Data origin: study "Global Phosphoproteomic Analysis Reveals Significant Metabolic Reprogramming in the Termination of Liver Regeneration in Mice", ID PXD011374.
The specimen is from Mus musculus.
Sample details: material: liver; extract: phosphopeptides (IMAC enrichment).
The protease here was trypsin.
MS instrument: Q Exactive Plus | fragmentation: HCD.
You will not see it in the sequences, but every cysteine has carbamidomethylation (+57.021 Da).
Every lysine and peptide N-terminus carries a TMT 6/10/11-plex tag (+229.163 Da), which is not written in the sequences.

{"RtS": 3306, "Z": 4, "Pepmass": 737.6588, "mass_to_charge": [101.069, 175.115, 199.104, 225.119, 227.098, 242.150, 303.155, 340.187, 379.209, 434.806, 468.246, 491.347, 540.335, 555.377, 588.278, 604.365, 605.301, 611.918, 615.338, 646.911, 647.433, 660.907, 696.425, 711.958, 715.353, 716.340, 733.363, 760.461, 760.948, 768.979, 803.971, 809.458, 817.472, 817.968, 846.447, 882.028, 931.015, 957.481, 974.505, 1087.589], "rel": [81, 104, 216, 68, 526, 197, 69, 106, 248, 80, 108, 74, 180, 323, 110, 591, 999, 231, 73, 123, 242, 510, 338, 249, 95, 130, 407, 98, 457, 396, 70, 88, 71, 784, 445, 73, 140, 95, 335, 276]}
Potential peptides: {"KVS(ph)LLQIAENPELQLQPEGFR": 0.99}
Modified residues: phosphorylation on S3 | Formula: C124[13C]8H218N31[15N]2O40P | Calculated monoisotopic mass: 2946.5986 Da | Share of listed intensity explained: 85% | Bonds covered: 12 of 20 | Precursor neutral mass: 2946.606 Da | Stretches of unproven order: K1-L5, P11-E12, P17-E18, G19-R21
Matched peaks: 242.150: int LQ; 303.155: y5++; 340.187: int PEL; 379.209: y3; 434.806: b4-H3PO4++; 468.246: int PELQ; 491.347: b5-H3PO4++; 540.335: b5++; 555.377: b6-H3PO4++; 588.278: y5-NH3; 604.365: b6++; 605.301: y5; 611.918: b7-H3PO4++; 647.433: b8-H3PO4++; 660.907: b7++; 696.425: b8++; 711.958: b9-H3PO4++; 715.353: y6-H2O; 716.340: y6-NH3; 733.363: y6; 760.948: b9++; 768.979: b10-H3PO4++; 809.458: b10-NH3++; 817.968: b10++; 846.447: y7; 882.028: b12-H3PO4++; 931.015: b12++; 957.481: y8-NH3; 974.505: y8; 1087.589: y9